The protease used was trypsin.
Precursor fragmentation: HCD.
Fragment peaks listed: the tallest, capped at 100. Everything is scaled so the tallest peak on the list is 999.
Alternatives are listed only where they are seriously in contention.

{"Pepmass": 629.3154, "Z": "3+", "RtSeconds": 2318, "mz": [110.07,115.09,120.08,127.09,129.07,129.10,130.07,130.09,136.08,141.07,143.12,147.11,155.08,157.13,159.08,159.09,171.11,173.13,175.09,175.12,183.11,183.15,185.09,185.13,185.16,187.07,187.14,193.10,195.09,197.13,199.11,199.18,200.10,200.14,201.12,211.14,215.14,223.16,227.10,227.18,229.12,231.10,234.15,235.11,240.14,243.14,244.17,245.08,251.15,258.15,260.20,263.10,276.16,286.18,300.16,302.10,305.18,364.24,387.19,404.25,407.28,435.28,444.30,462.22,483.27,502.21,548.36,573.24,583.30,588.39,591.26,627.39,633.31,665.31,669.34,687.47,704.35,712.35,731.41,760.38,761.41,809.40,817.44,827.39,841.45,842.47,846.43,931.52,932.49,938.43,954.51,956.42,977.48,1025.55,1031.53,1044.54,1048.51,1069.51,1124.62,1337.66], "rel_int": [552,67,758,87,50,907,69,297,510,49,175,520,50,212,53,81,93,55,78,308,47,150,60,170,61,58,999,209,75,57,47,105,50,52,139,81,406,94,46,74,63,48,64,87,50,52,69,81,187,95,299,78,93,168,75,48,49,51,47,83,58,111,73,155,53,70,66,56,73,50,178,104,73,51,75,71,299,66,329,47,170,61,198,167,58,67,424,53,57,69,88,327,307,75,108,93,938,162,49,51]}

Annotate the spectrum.
ion	m/z
y1-H2O+	129.10
y1+	147.11
b8+	956.42
y6+	704.35
y1-NH3+	130.09
y7+	817.44
y5+	591.26
b7+	827.39
b9+	1069.51
y4+	462.22
y2-H2O+	258.15
y2+	276.16
b6+	712.35
y3-H2O+	387.19

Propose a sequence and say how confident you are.
KPEEVEDEILLEGEEK 99%

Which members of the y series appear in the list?
y1, y2, y4, y5, y6 and y7.

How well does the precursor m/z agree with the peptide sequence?
Theory gives m/z 629.3141; the error is then +2.1 ppm.

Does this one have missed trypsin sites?
No missed cleavages.

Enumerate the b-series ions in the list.
b6, b7, b8 and b9.